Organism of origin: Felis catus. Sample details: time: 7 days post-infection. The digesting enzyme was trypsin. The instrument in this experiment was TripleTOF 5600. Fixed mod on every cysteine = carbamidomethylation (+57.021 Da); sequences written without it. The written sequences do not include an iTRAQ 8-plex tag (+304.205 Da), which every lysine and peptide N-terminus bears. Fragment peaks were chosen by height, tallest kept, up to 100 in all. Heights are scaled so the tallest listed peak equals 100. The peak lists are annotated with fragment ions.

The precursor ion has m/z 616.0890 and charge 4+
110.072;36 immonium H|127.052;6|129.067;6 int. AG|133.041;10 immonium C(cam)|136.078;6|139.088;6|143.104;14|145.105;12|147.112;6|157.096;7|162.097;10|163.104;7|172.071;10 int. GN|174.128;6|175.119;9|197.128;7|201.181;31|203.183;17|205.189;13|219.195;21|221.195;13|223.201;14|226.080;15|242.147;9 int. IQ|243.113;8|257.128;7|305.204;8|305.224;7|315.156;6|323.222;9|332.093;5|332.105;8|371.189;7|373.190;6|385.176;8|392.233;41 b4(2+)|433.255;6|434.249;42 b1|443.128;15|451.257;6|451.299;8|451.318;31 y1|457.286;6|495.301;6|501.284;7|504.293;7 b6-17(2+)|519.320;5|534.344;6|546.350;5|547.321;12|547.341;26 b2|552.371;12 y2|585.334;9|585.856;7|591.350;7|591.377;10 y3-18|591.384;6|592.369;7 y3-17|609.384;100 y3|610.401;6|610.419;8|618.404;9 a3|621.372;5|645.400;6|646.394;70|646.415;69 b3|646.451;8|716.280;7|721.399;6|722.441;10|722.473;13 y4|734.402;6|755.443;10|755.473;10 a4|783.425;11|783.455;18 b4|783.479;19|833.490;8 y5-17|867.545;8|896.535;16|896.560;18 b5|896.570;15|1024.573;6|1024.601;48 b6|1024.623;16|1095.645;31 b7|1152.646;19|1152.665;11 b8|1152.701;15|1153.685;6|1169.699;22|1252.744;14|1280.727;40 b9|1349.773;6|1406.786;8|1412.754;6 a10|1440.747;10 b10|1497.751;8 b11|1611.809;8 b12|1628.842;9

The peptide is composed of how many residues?
17 residues.

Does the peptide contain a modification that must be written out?
Nope.

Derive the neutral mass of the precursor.
With 1.00728 as the proton mass, (m/z − 1.00728) × 4 = 2460.327 Da.

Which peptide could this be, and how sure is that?
EIVHIQAGQCGNQIGTK
Confidence: confident

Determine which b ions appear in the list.
b1, b2, b3, b4, b5, b6, b7, b8, b9, b10, b11 and b12.

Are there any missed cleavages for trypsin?
None present.